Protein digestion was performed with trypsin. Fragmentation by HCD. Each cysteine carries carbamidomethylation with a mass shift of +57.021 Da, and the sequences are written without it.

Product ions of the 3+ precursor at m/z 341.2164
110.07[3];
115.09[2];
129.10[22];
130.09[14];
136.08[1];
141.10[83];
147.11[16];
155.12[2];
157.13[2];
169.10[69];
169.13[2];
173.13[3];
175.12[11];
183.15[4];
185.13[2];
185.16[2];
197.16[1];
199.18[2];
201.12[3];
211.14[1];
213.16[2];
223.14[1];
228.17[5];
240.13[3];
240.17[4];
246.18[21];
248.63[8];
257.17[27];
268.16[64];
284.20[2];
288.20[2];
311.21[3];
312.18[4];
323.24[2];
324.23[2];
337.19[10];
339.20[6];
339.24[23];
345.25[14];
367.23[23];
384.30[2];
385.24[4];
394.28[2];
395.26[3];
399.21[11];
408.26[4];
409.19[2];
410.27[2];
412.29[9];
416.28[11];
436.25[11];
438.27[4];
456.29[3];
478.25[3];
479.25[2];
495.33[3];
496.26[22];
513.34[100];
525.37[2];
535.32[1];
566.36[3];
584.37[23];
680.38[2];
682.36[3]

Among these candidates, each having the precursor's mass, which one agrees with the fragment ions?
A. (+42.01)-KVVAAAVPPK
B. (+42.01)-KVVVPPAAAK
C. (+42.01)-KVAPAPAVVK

Answer C: (+42.01)-KVAPAPAVVK. b and y ions that find a matching peak: 3 for A, 4 for B and 10 for C.

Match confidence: 0.98
Fragment annotation:
- y1-18, 129.10
- y1-17, 130.09
- y1, 147.11
- y3^2+, 173.13
- y2-18, 228.17
- internal APA, 240.13
- y2, 246.18
- y5^2+, 257.17
- internal VAP, 268.16
- internal APAP, 337.19
- b7^2+, 339.20
- y3, 345.25
- internal PAVV, 367.23
- a4, 410.27
- y4, 416.28
- internal PAPAV, 436.25
- b4, 438.27
- y5, 513.34
- internal PAPAVV, 535.32
- y6, 584.37